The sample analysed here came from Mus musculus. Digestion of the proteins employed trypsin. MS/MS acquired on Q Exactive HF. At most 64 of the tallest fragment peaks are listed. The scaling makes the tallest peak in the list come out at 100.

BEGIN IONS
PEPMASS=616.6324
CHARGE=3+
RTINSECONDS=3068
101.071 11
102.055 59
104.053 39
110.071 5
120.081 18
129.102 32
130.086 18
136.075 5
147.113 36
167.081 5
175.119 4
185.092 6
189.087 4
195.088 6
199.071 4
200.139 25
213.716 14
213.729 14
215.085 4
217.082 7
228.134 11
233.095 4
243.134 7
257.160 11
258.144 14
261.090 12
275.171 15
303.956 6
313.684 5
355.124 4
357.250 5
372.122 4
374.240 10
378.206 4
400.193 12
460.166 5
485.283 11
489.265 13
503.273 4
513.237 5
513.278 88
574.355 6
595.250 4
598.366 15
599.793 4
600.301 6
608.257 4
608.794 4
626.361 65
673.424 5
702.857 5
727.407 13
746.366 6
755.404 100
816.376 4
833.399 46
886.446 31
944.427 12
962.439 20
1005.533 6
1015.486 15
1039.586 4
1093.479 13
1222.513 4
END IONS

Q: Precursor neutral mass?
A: Mass (neutral) 1846.875 Da, computed as (m/z − 1.00728) × 3.

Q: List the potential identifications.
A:
- RGDALIEMESEQDVQK [0.99]

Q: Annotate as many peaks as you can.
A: 755.404 [b7]; 513.278 [b5]; 626.361 [b6]; 102.055 [E immonium]; 833.399 [y7]; 104.053 [M immonium]; 147.113 [y1]; 129.102 [y1-H2O]; 886.446 [b8]; 200.139 [int. VQ-CO]; 962.439 [y8]; 130.086 [y1-NH3]; 1015.486 [b9]; 598.366 [a6]; 275.171 [y2]; 258.144 [y2-NH3]; 1093.479 [y9]; 489.265 [y4]; 727.407 [a7]; 261.090 [int. EM]; 400.193 [b4]; 944.427 [y8-H2O]; 257.160 [y2-H2O]; 101.071 [Q immonium]; 228.134 [int. VQ]; 485.283 [a5]; 374.240 [y3]; 217.082 [int. ES]; 243.134 [int. IE]; 746.366 [y6]; 600.301 [y5-NH3]; 313.684 [b6²⁺]; 460.166 [int. SEQD]; 233.095 [int. EM-CO]; 189.087 [int. ES-CO]; 199.071 [int. ES-H2O]; 378.206 [b7²⁺]; 816.376 [y7-NH3]; 1222.513 [y10]

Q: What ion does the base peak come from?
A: m/z 755.404 represents b7, namely the first 7 residues (RGDALIE), charge 1+.